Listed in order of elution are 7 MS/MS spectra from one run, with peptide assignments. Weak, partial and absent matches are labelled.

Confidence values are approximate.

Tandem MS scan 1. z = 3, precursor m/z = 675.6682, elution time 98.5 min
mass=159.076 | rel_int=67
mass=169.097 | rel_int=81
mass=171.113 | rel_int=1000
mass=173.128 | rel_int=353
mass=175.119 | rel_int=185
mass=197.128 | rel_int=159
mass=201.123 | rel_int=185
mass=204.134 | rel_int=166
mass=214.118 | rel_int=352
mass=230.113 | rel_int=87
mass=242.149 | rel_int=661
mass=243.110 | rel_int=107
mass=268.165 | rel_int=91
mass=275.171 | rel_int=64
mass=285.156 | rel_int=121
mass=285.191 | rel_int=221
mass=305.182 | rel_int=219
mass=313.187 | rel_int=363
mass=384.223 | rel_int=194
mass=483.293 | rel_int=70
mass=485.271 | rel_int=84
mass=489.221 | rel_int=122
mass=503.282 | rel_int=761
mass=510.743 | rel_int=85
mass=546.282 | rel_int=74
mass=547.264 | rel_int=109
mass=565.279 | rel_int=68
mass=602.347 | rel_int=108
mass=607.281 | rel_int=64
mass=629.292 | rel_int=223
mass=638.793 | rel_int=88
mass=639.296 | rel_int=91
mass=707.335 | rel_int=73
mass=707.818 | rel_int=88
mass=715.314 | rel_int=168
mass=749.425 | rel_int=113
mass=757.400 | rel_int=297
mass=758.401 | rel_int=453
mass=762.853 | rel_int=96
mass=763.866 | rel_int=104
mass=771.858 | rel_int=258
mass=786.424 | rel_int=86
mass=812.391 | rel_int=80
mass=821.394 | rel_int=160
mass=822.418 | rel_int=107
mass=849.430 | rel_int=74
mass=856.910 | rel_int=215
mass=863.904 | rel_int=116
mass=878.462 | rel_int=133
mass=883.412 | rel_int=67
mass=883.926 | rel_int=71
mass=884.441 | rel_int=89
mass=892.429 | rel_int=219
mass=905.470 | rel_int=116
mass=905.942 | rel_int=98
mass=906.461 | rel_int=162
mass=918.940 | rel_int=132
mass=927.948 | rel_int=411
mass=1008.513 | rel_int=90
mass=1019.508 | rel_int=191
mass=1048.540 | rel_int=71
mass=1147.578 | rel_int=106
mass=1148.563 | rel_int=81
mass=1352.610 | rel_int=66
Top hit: AVAAAVLGDGNAVEFVPTTGK and a calcium ion in place of two protons (+37.947 Da), position not fixed by the fragments
Confidence: 90%
Other contenders: -
Assigned peaks: 204.134 y_2, 305.182 y_3, 503.282 y_5, 602.347 y_6, 749.425 y_7, 878.462 y_8, 715.314 y_14++, 771.858 y_15++, 821.394 y_16++, 856.910 y_17++, 892.429 y_18++, 927.948 y_19++, 171.113 b_2, 242.149 b_3, 313.187 b_4, 384.223 b_5, 483.293 b_6, 485.271 y_5-H2O, 762.853 y_15-H2O++, 812.391 y_16-H2O++, 918.940 y_19-H2O++, 285.191 a_4, 159.076 internal TG, 197.128 internal VP, 214.118 internal AAA, 243.110 internal GNA, 285.156 internal NAV

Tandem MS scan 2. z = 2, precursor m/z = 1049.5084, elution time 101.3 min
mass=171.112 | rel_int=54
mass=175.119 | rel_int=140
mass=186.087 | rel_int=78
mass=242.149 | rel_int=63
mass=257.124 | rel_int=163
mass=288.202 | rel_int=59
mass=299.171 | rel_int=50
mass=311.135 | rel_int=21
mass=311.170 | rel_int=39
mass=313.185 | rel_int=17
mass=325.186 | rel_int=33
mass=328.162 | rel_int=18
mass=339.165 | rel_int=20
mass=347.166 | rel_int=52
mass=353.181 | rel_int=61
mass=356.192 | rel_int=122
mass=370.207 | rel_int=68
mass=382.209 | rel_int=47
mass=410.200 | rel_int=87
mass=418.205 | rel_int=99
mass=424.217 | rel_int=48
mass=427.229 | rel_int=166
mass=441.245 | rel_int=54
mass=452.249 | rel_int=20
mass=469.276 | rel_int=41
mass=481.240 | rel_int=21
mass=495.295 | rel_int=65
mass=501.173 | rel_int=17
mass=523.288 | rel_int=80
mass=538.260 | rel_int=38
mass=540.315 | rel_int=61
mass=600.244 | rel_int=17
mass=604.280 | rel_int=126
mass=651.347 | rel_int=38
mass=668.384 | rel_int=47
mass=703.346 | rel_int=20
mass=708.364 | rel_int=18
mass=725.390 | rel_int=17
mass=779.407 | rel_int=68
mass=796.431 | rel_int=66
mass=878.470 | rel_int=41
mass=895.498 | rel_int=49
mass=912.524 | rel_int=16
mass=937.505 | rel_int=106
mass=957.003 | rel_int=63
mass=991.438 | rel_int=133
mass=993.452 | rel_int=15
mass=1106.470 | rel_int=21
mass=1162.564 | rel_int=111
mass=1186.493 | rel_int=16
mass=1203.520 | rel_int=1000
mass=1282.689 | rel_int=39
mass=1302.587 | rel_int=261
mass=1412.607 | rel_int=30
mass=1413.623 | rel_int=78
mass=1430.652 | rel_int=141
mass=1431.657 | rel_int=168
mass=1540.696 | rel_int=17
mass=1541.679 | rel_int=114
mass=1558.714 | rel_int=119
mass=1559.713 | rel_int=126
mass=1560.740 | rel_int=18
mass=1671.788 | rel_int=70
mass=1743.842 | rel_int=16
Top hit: AVANALQQVPDCNAVWAGDR
Confidence: 99%
Other contenders: -
Assigned peaks: 175.119 y_1, 347.166 y_3, 418.205 y_4, 604.280 y_5, 703.346 y_6, 991.438 y_9, 1106.470 y_10, 1203.520 y_11, 1302.587 y_12, 1430.652 y_13, 1558.714 y_14, 1671.788 y_15, 171.112 b_2, 242.149 b_3, 356.192 b_4, 427.229 b_5, 540.315 b_6, 796.431 b_8, 895.498 b_9, 1186.493 y_11-NH3, 1413.623 y_13-NH3, 1540.696 y_14-H2O, 1541.679 y_14-NH3, 339.165 b_4-NH3, 410.200 b_5-NH3, 523.288 b_6-NH3, 651.347 b_7-NH3, 779.407 b_8-NH3, 878.470 b_9-NH3, 186.087 internal AN, 257.124 internal QQ, 299.171 internal NAL, 313.185 internal ALQ, 325.186 internal QVP, 370.207 internal LQQ, 441.245 internal ALQQ, 469.276 internal LQQV, 501.173 internal PDCNA, 600.244 internal PDCNAV, 1431.657 y_13 isotope, 1559.713 y_14 isotope

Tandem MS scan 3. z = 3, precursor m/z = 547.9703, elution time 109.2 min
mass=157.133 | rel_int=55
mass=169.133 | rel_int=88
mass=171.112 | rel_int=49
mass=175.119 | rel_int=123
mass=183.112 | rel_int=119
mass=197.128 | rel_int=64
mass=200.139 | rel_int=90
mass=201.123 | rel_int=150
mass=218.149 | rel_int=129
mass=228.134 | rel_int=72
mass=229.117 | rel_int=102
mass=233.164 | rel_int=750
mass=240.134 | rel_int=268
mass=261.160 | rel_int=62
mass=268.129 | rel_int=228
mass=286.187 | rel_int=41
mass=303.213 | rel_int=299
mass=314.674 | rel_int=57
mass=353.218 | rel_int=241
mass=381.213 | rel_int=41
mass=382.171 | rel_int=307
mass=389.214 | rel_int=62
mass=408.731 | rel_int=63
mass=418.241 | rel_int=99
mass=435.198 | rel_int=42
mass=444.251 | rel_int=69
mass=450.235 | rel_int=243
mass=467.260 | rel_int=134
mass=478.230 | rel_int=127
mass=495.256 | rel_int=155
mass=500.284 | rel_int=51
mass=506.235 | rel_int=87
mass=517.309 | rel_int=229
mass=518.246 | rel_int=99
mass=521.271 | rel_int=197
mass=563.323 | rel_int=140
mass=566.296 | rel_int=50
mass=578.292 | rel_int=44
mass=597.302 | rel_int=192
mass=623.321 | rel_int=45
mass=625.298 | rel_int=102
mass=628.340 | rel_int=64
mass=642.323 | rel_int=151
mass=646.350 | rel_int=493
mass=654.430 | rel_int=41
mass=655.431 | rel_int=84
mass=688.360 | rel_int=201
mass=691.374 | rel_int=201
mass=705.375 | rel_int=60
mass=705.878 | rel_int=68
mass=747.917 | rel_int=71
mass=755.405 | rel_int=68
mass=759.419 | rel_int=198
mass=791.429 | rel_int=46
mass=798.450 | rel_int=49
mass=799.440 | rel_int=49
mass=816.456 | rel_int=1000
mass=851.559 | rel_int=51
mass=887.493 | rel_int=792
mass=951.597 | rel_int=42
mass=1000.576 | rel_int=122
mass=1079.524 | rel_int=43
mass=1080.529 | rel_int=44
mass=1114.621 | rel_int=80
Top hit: FIN(-17.03)GLNLAGIEVDRK
Confidence: 65%
Other contenders: FINGLN(-17.03)LAGIEVDRK 5%
The site of the modification is ambiguous.
Assigned peaks (top candidate): 303.213 y_2, 418.241 y_3, 517.309 y_4, 646.350 y_5, 816.456 y_7, 408.731 y_7++, 887.493 y_8, 444.251 y_8++, 1000.576 y_9, 1114.621 y_10, 691.374 y_13++, 747.917 y_14++, 261.160 b_2, 642.323 b_6, 755.405 b_7, 286.187 y_2-NH3, 500.284 y_4-NH3, 628.340 y_5-H2O, 314.674 y_5-H2O++, 798.450 y_7-H2O, 625.298 b_6-NH3, 233.164 a_2, 171.112 internal GL, 200.139 internal LN-CO, 201.123 internal EV-CO, 228.134 internal LN, 229.117 internal EV, 268.129 internal IN(-17.03)G, 381.213 internal IN(-17.03)GL, 382.171 internal N(-17.03)GLN

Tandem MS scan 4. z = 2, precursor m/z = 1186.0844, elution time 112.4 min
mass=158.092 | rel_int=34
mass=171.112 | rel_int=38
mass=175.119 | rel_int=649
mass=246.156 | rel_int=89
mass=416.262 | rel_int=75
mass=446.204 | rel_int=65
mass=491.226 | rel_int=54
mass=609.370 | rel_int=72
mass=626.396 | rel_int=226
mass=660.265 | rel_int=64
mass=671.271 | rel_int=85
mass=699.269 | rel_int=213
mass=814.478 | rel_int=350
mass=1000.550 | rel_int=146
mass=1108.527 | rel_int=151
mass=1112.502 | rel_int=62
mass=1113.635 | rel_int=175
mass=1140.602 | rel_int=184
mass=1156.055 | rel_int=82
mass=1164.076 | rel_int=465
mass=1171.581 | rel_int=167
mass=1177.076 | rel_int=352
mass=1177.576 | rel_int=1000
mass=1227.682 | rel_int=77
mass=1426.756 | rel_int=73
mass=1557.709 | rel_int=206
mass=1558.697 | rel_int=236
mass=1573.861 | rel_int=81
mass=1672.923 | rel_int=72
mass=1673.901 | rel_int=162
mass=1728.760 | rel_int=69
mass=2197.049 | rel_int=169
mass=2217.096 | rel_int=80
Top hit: VGGNYGEVFAQNIGESTPIGLAR with a sodium ion in place of a proton (+21.982 Da); the site is not settled
Confidence: 90%
Other contenders: -
Assigned peaks: 175.119 y_1, 246.156 y_2, 416.262 y_4, 626.396 y_6, 814.478 y_8, 1000.550 y_10, 1113.635 y_11, 1227.682 y_12, 1426.756 y_14, 1573.861 y_15, 1672.923 y_16, 491.226 b_5, 699.269 b_7, 1557.709 b_15, 2197.049 b_22, 158.092 y_1-NH3, 609.370 y_6-NH3, 1728.760 b_17-NH3, 671.271 a_7, 1177.076 precursor-H2O++, 1177.576 precursor-NH3++, 171.112 internal IG

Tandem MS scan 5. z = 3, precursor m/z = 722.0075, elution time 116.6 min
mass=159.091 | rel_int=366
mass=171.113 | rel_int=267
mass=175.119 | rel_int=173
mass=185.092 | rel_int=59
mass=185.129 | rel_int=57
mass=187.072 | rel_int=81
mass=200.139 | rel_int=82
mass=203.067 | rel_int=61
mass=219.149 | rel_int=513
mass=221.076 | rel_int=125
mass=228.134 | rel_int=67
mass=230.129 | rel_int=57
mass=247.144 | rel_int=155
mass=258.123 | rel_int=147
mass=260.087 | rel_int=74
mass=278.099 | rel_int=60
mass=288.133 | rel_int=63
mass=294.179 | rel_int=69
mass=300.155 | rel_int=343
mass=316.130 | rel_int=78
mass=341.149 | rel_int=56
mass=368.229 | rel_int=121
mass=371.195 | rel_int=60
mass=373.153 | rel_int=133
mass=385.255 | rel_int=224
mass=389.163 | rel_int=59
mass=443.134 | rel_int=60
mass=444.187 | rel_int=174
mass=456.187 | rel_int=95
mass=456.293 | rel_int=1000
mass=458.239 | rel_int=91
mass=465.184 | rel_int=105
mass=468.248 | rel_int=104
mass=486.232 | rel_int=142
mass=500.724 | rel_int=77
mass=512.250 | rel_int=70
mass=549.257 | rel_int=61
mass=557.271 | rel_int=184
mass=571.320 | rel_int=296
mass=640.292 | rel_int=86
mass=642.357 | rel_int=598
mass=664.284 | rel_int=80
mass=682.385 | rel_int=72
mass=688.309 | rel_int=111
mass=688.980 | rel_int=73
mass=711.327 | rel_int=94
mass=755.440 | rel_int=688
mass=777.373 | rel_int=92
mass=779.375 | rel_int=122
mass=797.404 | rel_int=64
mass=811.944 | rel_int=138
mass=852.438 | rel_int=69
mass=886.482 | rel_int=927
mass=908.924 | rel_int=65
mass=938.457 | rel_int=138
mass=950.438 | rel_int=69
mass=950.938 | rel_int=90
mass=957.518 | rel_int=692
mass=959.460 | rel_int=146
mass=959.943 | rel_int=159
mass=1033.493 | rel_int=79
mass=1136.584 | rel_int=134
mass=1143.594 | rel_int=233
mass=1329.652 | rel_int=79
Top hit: VFTGSDGVQVPLEDTISSFK, carrying a calcium ion in place of two protons (+37.947 Da) at an undetermined site
Confidence: 40%
Other contenders: -
Assigned peaks: 294.179 y_2, 468.248 y_4, 682.385 y_6, 797.404 y_7, 779.375 y_14++, 908.924 y_17++, 959.460 y_18++, 247.144 b_2, 664.284 b_7, 950.438 y_18-H2O++, 950.938 y_18-NH3++, 219.149 a_2

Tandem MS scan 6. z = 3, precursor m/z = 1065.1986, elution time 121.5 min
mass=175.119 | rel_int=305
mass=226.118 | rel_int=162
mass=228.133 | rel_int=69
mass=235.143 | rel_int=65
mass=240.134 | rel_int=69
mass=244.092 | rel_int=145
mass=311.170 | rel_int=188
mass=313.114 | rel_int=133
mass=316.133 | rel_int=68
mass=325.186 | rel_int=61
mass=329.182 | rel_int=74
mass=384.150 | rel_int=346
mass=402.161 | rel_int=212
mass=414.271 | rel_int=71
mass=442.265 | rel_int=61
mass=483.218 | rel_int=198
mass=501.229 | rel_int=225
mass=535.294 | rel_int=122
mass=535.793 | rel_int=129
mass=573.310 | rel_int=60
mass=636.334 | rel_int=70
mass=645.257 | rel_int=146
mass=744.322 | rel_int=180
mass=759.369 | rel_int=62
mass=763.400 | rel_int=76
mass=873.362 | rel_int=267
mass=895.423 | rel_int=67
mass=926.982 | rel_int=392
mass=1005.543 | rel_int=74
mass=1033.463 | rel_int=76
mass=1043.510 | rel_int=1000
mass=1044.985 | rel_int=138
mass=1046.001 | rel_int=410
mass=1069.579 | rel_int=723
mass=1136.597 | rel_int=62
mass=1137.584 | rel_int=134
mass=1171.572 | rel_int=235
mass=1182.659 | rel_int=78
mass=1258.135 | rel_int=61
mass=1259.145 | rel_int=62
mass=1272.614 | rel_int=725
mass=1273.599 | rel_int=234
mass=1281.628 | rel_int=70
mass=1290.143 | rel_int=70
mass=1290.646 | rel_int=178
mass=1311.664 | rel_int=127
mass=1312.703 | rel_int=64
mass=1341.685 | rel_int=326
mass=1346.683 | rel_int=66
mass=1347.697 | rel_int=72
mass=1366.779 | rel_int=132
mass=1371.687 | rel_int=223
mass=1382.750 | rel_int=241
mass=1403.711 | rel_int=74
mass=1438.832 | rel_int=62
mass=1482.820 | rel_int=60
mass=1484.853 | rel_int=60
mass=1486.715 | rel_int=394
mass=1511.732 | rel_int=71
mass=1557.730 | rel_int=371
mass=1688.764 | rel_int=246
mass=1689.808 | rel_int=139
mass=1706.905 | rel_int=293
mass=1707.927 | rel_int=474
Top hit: SADGAVLPAM(+15.99)AEEVEPQVAELPAFETVLHR at M+1
Confidence: 90%
Other contenders: -
Assigned peaks: 175.119 y_1, 1069.579 y_9, 535.294 y_9++, 1182.659 y_10, 1382.750 y_12, 1706.905 y_15, 1290.143 y_23++, 1346.683 y_24++, 402.161 b_5, 501.229 b_6, 1281.628 y_23-NH3++, 313.114 b_4-H2O, 384.150 b_5-H2O, 483.218 b_6-H2O, 228.133 internal GAV, 244.092 internal ADG, 316.133 internal PAM(+15.99), 325.186 internal PQV, 645.257 internal PAM(+15.99)AEE, 535.793 y_9++ isotope, 1290.646 y_23++ isotope

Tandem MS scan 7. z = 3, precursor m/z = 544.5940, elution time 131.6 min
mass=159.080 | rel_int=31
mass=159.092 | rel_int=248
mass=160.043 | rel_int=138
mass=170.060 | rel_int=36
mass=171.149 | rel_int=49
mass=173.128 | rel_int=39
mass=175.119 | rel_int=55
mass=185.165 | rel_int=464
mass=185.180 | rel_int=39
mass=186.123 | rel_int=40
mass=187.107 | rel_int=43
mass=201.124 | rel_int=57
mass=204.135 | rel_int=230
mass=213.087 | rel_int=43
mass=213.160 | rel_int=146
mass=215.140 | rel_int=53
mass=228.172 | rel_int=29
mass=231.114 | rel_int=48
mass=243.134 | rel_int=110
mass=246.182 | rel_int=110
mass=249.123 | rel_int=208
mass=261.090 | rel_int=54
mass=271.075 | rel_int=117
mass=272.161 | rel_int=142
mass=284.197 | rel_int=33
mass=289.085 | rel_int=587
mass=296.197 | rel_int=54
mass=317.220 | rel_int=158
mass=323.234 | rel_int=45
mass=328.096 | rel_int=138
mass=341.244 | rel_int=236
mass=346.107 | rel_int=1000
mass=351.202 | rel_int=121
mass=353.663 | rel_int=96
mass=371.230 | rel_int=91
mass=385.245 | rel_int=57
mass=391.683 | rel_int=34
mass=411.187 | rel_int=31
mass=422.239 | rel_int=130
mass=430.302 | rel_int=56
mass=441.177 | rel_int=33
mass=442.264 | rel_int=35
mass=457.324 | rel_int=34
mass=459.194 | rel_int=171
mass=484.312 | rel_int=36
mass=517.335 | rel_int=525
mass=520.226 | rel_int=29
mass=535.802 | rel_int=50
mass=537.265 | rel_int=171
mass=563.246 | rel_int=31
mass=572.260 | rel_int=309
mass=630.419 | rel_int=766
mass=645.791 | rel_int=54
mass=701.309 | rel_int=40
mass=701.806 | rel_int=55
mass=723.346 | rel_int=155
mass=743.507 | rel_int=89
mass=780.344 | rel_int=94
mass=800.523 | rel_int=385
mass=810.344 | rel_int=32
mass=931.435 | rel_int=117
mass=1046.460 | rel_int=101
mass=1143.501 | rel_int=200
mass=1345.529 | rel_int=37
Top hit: VLEFPDSVWDAFGK, carrying a sodium ion in place of a proton (+21.982 Da) at an undetermined site
Confidence: 90%
Other contenders: -
Assigned peaks: 204.135 y_2, 351.202 y_3, 422.239 y_4, 537.265 y_5, 1046.460 y_9, 1143.501 y_10, 572.260 y_10++, 645.791 y_11++, 213.160 b_2, 723.346 b_6, 186.123 y_2-H2O, 187.107 y_2-NH3, 353.663 y_6-NH3++, 563.246 y_10-H2O++, 701.309 y_12-H2O++, 701.806 y_12-NH3++, 185.165 a_2, 159.092 immonium W

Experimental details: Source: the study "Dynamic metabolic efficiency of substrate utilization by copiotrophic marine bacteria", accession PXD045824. Organisms in this study: Alteromonas macleodii and Ruegeria pomeroyi DSS-3. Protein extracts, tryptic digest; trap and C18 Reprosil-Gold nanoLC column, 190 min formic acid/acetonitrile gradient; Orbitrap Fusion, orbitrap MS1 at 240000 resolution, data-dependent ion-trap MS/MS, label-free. Peptides were produced with trypsin as the protease. These spectra were measured on Orbitrap Fusion.